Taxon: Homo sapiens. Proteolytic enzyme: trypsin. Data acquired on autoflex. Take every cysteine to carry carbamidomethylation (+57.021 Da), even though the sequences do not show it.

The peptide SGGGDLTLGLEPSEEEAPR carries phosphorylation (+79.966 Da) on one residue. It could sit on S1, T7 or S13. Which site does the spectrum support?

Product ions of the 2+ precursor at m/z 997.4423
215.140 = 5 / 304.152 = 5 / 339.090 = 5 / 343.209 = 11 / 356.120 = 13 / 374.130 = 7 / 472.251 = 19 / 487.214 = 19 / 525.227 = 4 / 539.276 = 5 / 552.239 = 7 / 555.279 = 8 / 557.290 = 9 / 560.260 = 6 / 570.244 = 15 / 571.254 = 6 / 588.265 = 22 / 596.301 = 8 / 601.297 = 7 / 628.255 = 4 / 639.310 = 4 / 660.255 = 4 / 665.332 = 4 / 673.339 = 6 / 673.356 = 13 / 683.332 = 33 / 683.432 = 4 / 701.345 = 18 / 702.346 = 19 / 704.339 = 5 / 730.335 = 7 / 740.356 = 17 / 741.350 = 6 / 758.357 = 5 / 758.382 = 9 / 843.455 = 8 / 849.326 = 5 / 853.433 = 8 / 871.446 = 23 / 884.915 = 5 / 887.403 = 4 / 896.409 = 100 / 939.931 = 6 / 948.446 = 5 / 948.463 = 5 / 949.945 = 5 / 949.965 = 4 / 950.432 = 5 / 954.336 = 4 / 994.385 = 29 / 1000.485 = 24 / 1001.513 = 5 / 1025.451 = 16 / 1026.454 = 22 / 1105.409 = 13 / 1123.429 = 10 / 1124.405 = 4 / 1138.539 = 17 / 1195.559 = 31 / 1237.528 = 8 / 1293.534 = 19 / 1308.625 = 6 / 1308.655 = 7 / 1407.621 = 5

Modification site S13, peptide SGGGDLTLGLEPS[+79.9663]EEEAPR. Judged by b10 at 871.446, y8 at 994.385 and b11 at 1000.485, the fit is to S13 and not to T7. S13 fits b10 at 871.446, y8 at 994.385 and b11 at 1000.485; the alternative, S1, fails to.

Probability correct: 99%
Interpreted peaks:
215.14 → int LT
343.21 → y3
356.12 → b5-18
374.13 → b5
472.25 → y4
487.21 → b6
588.27 → b7
601.30 → y5
683.33 → b8-18
701.35 → b8
730.34 → y6
740.36 → b9-18
843.46 → a10
853.43 → b10-18
871.45 → b10
896.41 → y8-98
948.45 → prec-98^2
994.39 → y8
1000.49 → b11
1025.45 → y9-98
1105.41 → y9-18
1123.43 → y9
1138.54 → y10-98
1195.56 → y11-98
1293.53 → y11